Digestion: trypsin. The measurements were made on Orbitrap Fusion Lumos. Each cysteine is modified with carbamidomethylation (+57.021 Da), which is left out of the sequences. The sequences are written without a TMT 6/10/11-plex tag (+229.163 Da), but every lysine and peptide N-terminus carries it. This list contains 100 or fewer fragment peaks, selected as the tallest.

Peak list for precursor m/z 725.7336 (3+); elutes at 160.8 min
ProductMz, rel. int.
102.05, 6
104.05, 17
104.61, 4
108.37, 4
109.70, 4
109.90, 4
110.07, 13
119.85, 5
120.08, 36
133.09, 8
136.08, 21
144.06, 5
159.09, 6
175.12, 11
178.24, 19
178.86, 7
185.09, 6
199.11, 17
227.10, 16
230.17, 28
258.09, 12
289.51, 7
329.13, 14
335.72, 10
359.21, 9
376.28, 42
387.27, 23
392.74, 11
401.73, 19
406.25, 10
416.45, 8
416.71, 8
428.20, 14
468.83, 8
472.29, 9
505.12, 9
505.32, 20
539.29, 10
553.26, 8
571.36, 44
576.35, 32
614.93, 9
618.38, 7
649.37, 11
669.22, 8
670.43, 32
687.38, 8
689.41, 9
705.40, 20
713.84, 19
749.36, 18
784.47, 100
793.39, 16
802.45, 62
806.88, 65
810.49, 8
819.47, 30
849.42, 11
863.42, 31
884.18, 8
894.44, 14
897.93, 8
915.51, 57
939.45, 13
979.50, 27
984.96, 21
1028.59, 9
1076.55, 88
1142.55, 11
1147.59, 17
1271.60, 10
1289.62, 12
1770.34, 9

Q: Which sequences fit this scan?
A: IEVVNMLAPCAVFDIVR (0.99)

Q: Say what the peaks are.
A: 102.05 = immonium E, 104.05 = immonium M, 120.08 = immonium F, 175.12 = y1, 230.17 = tag ion, 258.09 = PC internal, 329.13 = APC internal, 387.27 = y3, 401.73 = y7-NH3++, 428.20 = PCAV internal, 472.29 = b2, 571.36 = b3, 649.37 = y5, 670.43 = b4, 784.47 = b5, 802.45 = y7-NH3, 819.47 = y7, 915.51 = b6, 979.50 = y8, 1028.59 = b7, 1076.55 = y9, 1147.59 = y10

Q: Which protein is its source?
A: Erlin (ERLIN2, A0ABI7YK97), residues 143 to 159.

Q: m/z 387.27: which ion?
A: The signal at m/z 387.27 is annotated y3: the last 3 residues (IVR), charge 1+.